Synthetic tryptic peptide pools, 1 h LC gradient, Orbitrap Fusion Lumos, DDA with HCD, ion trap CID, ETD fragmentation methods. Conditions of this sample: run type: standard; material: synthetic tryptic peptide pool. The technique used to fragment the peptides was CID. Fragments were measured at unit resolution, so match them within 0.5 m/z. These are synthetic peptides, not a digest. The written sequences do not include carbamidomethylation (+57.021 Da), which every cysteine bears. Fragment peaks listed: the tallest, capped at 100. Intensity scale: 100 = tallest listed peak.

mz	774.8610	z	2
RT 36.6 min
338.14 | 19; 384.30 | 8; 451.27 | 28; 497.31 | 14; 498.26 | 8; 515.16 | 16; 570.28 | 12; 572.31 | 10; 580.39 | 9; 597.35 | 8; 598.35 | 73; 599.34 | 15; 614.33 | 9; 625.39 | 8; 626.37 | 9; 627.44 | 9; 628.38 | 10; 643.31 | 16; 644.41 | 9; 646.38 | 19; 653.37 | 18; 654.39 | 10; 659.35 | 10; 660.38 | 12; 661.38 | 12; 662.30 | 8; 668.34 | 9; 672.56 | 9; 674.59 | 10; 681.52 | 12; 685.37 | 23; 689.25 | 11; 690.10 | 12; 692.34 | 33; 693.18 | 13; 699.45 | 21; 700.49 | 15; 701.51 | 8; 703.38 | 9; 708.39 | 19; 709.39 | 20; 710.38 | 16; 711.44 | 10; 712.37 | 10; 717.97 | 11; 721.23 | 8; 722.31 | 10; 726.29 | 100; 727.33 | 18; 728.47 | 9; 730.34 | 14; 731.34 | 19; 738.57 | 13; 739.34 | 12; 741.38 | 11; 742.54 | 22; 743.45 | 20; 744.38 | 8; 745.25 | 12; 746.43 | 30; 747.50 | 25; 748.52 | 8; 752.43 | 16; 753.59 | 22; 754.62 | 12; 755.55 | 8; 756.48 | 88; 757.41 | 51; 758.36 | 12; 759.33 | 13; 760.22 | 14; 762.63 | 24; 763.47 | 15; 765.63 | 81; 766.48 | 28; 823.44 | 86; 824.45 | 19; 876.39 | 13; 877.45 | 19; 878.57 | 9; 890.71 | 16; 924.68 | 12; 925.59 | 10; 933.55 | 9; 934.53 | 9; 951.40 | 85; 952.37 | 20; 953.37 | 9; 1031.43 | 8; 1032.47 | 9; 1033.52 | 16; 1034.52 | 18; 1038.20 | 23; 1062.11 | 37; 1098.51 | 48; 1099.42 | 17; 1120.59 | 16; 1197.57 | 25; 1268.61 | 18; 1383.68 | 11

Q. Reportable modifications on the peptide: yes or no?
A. Yes, report oxidation on M13.

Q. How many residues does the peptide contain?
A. Residue count: 13.

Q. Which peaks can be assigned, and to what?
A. b3 338.14, b4 451.27, y4 515.16, b5-H2O 580.39, b5 598.35, b5 isotope 599.34, b12^2+ 692.34, y6 726.29, y6 isotope 727.33, y12^2+ 731.34, precursor-H2O^2+ 765.63, b7 823.44, b7 isotope 824.45, y8 951.40, y8 isotope 952.37, b9 1034.52, y9 1098.51, y9 isotope 1099.42, b10 1197.57, b11 1268.61, b12 1383.68

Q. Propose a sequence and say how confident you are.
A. SHLIFPQPNYADM[Oxidation]
P(correct): 99%

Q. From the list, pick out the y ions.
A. y4, y6, y8, y9 and y12.

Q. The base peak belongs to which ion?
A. m/z 726.29: y6, the last 6 residues (PNYADM), charge 1+.

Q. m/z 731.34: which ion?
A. At m/z 731.34: y12^2+, corresponding to the last 12 residues (HLIFPQPNYADM), charge 2+.

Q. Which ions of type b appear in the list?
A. b3, b4, b5, b7, b9, b10, b11 and b12.